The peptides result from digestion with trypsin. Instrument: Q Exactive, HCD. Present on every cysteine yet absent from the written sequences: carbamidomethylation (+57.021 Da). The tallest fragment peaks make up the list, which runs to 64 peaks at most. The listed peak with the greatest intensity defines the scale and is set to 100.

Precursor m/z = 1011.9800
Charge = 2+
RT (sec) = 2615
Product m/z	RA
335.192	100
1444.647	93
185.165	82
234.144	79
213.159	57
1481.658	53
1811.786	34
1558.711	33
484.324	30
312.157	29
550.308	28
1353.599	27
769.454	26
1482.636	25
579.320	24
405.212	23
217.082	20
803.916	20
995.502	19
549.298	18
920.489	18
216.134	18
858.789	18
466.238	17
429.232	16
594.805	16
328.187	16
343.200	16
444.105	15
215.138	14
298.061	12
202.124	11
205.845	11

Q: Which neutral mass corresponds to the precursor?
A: With 1.00728 as the proton mass, (m/z − 1.00728) × 2 = 2021.945 Da.

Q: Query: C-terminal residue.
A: It is lysine (K).

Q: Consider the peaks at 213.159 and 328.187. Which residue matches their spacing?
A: Observed 115.028, residue mass 115.027, matched to aspartate (D).

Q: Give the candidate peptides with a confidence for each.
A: VLDTLEDEEREDIMTSK [0.99]

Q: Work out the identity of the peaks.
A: 185.165: a2+, 213.159: b2+, 215.138: int TL, 216.134: y2-H2O+, 217.082: int DT, 234.144: y2+, 328.187: b3+, 335.192: y3+, 429.232: b4+, 466.238: y4+, 579.320: y5+, 1444.647: b12+, 1481.658: y12+

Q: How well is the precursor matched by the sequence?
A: Theoretical m/z 1011.9804; mass error -0.4 ppm.

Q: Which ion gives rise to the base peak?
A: m/z 335.192 is identified as y3+, representing the last 3 residues (TSK), charge 1+.

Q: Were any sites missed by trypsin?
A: 1: after R10.